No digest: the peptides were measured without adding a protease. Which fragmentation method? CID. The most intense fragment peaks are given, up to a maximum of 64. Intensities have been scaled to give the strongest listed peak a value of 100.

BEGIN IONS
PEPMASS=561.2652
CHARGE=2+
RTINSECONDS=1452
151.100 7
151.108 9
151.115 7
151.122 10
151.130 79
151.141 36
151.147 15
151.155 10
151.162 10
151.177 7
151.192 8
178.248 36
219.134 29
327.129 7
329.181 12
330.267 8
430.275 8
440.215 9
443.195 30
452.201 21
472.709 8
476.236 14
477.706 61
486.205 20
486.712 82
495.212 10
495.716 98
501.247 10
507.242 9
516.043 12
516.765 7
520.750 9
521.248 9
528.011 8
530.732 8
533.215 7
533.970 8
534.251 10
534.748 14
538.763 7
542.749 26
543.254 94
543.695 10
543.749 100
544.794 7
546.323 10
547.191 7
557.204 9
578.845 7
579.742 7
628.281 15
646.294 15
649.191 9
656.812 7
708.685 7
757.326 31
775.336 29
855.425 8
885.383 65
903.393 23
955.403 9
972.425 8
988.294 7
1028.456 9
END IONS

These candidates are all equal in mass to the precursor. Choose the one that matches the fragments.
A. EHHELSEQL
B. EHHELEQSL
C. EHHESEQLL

Selected: B, EHHELEQSL.

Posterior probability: 99%
Fragment annotation: 495.716 = b8++; 486.712 = b8-H2O++; 885.383 = b7-H2O; 757.326 = b6-H2O; 443.195 = b7-H2O++; 219.134 = y2; 775.336 = b6; 903.393 = b7; 452.201 = b7++; 646.294 = b5; 628.281 = b5-H2O; 476.236 = y4; 329.181 = y3-H2O; 855.425 = y7; 972.425 = b8-H2O; 533.215 = b4